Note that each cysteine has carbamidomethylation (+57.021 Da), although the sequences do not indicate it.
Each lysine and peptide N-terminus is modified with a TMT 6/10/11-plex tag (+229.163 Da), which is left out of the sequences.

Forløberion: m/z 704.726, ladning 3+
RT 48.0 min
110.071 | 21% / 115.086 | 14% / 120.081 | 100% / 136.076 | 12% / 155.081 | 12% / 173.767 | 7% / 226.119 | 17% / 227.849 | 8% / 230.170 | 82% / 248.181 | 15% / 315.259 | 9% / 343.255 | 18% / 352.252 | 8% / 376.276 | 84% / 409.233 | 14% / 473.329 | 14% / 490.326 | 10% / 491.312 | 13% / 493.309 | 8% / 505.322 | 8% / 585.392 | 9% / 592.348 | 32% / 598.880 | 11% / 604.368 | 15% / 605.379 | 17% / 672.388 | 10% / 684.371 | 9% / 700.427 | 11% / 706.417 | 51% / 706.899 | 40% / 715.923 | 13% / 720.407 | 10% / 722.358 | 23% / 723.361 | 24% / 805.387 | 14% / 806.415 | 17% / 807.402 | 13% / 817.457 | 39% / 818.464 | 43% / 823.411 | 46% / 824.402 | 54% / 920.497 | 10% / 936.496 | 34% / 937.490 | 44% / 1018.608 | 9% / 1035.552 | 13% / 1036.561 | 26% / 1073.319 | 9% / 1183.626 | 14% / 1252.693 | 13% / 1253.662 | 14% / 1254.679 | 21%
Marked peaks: 120.081 -> immonium F | 376.276 -> y1 | 230.170 -> whole tag | 823.411 -> b5 | 817.457 -> y5 | 936.496 -> b6 | 592.348 -> y3 | 722.358 -> b4 | 409.233 -> y5^2+ | 805.387 -> b5-18 | 1035.552 -> b7 | 491.312 -> y2 | 720.407 -> y4
Ranked matches:
  FTEDTIVFLPQTDK, very high
Share of listed intensity explained: 43% | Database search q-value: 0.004 | Protein: Prostaglandin-H2 D-isomerase (PTGDS, P41222) | Organism: Homo sapiens | Termini: one end was not made by the enzyme

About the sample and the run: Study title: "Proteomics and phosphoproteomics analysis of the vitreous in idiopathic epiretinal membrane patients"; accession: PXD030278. The sample analysed here came from Homo sapiens. Sample conditions: material: vitreous humor. The protease used was trypsin. Note that the data were acquired on Orbitrap Exploris 480 with HCD fragmentation.